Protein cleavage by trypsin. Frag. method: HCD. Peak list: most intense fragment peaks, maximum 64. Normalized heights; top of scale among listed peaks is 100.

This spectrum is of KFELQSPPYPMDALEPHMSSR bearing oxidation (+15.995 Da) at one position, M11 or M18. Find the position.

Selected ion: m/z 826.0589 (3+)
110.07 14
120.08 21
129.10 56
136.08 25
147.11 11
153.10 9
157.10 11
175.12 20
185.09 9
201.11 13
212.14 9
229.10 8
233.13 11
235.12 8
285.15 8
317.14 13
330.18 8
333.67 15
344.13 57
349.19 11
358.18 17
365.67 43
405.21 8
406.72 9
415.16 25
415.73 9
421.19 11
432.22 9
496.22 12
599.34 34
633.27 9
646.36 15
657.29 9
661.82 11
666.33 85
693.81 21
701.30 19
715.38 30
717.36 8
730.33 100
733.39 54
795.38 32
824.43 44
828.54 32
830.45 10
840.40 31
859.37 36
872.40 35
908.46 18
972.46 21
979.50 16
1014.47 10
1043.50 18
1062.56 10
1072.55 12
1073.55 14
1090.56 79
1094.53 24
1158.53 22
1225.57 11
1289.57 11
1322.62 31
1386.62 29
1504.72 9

The ions y6++ at 365.67, y6 at 730.33 and y7 at 859.37 fit M18 and not M11. The site is M18: KFELQSPPYPMDALEPHM[Oxidation]SSR.

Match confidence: 99%
Identified fragments: y1 +R (175.12), y3 +SS (349.19), y4 +M[Oxidation] (496.22), y5 +H (633.27), y5++ (317.14), y6 +P (730.33), y6++ (365.67), y7 +E (859.37), y8 +L (972.46), y9 +A (1043.50), y10 +D (1158.53), y11 +M (1289.57), y12 +P (1386.62), y12++ (693.81), y15++ +PPY (872.40), b3 +KFE (405.21), b5 +LQ (646.36), b6 +S (733.39), b7 +P (830.45), b7++ (415.73), b9 +PY (1090.56), b13 (1504.72), y4-CH4SO (432.22), y5-CH4SO++ (285.15), y6-CH4SO (666.33), y6-CH4SO++ (333.67), y7-CH4SO (795.38), y7-H2O++ (421.19), y8-CH4SO (908.46), y9-CH4SO (979.50), y10-CH4SO (1094.53), y11-CH4SO (1225.57), y12-CH4SO (1322.62), y12-CH4SO++ (661.82), y15-CH4SO++ (840.40), b6-H2O (715.38), b7-H2O++ (406.72), b9-H2O (1072.55), a9 (1062.56), internal SP-CO (157.10), internal SP (185.09), internal PM-CO (201.11), internal PM (229.10), internal PH (235.12), internal PMD (344.13), internal PMDA (415.16), internal PMDALE (657.29), internal PPYPMD (701.30), immonium H (110.07), immonium F (120.08), immonium Y (136.08)